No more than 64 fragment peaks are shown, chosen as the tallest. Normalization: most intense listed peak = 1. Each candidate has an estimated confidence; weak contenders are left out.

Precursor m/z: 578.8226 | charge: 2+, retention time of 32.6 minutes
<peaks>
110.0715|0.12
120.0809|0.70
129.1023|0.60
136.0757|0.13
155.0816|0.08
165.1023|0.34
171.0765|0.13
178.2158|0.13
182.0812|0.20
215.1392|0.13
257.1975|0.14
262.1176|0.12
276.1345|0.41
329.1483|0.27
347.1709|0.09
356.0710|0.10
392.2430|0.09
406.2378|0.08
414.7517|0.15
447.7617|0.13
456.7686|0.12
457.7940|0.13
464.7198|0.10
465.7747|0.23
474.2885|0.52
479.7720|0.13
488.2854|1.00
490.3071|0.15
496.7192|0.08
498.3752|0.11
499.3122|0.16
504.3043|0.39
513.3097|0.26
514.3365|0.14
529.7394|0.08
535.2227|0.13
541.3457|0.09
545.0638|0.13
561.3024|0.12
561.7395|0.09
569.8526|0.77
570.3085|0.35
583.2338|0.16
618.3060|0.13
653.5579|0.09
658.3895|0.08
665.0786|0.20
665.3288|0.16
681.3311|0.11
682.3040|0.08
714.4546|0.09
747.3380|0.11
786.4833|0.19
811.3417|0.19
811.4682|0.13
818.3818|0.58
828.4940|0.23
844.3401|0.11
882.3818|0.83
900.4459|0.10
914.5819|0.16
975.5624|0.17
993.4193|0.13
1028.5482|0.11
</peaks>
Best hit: KKKISENFY
Probability correct: 99%
Calculated monoisotopic mass: 1155.6288 Da
Explained intensity: 30%
Backbone bonds with an ion: 6 of 8
Order not shown by the fragments: K3-I4, S5-E6
Fragment annotation:
<peaks>
110.0715|0.12 (n/a)
120.0809|0.70 (F immonium)
129.1023|0.60 (n/a)
136.0757|0.13 (Y immonium)
155.0816|0.08 (n/a)
165.1023|0.34 (n/a)
171.0765|0.13 (n/a)
178.2158|0.13 (n/a)
182.0812|0.20 (y1)
215.1392|0.13 (n/a)
257.1975|0.14 (b2)
262.1176|0.12 (n/a)
276.1345|0.41 (n/a)
329.1483|0.27 (y2)
347.1709|0.09 (n/a)
356.0710|0.10 (n/a)
392.2430|0.09 (n/a)
406.2378|0.08 (b7-NH3++)
414.7517|0.15 (b7++)
447.7617|0.13 (n/a)
456.7686|0.12 (n/a)
457.7940|0.13 (n/a)
464.7198|0.10 (n/a)
465.7747|0.23 (n/a)
474.2885|0.52 (n/a)
479.7720|0.13 (b8-NH3++)
488.2854|1.00 (b8++)
490.3071|0.15 (n/a)
496.7192|0.08 (n/a)
498.3752|0.11 (b4)
499.3122|0.16 (n/a)
504.3043|0.39 (n/a)
513.3097|0.26 (n/a)
514.3365|0.14 (n/a)
529.7394|0.08 (n/a)
535.2227|0.13 (n/a)
541.3457|0.09 (n/a)
545.0638|0.13 (n/a)
561.3024|0.12 (n/a)
561.7395|0.09 (n/a)
569.8526|0.77 (n/a)
570.3085|0.35 (precursor-NH3++)
583.2338|0.16 (n/a)
618.3060|0.13 (n/a)
653.5579|0.09 (n/a)
658.3895|0.08 (n/a)
665.0786|0.20 (n/a)
665.3288|0.16 (n/a)
681.3311|0.11 (n/a)
682.3040|0.08 (n/a)
714.4546|0.09 (b6)
747.3380|0.11 (n/a)
786.4833|0.19 (n/a)
811.3417|0.19 (n/a)
811.4682|0.13 (b7-NH3)
818.3818|0.58 (n/a)
828.4940|0.23 (b7)
844.3401|0.11 (n/a)
882.3818|0.83 (n/a)
900.4459|0.10 (y7)
914.5819|0.16 (n/a)
975.5624|0.17 (b8)
993.4193|0.13 (n/a)
1028.5482|0.11 (y8)
</peaks>

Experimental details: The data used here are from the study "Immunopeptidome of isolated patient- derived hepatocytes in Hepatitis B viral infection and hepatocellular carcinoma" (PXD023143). The material is from Homo sapiens. HLA-I immunoprecipitation from isolated hepatocytes; peptides eluted with 0.15% TFA, 10 kDa filtered, C18/HLB desalted; nanoLC (50 cm C18, 2 h gradient) on Orbitrap Fusion Lumos, positive mode, DDA with HCD fragmentation. Was there a digestion step? No, the peptides were measured without protease treatment. The spectra come from Orbitrap Fusion Lumos, and fragmentation was by HCD.